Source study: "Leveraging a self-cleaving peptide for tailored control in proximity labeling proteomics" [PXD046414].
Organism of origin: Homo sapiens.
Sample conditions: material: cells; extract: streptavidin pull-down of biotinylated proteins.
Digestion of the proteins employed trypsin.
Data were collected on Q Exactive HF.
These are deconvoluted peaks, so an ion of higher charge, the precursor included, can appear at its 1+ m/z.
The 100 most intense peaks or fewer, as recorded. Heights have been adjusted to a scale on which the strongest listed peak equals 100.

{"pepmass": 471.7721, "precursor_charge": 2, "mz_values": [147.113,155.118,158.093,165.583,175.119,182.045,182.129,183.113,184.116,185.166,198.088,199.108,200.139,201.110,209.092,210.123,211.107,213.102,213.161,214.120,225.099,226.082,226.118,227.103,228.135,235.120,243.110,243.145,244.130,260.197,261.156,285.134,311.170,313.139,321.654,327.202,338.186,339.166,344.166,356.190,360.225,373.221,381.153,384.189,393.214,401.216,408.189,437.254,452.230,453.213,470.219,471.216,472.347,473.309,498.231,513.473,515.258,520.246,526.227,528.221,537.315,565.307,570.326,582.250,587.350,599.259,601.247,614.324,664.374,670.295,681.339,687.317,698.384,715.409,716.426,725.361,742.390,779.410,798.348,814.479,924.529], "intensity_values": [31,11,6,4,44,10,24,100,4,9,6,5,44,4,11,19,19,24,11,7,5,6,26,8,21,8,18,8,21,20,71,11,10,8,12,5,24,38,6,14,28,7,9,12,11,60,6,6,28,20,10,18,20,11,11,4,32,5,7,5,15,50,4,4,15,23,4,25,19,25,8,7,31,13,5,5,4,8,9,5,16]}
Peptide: QVQNLVNK
How sure: 99%
Alternatives: -
Mods: none | Monoisotopic mass: 941.5294 Da | Protein match: Desmoplakin (DSP, P15924) | Protein's organism: Homo sapiens | Measured neutral mass: 941.530 Da | Order not fixed by the main ion series: N4-L5
Ion assignments: 147.11: y1, 261.16: y2, 360.23: y3, 587.35: y5, 715.41: y6, 814.48: y7, 228.14: b2, 356.19: b3, 243.15: y2-H2O, 244.13: y2-NH3, 570.33: y5-NH3, 698.38: y6-NH3, 210.12: b2-H2O, 211.11: b2-NH3, 338.19: b3-H2O, 339.17: b3-NH3, 452.23: b4-H2O, 453.21: b4-NH3, 565.31: b5-H2O, 664.37: b6-H2O, 779.41: b7-NH3, 200.14: a2, 185.17: internal LV-CO, 213.16: internal LV, 214.12: internal VN, 243.11: internal QN, 327.20: internal NLV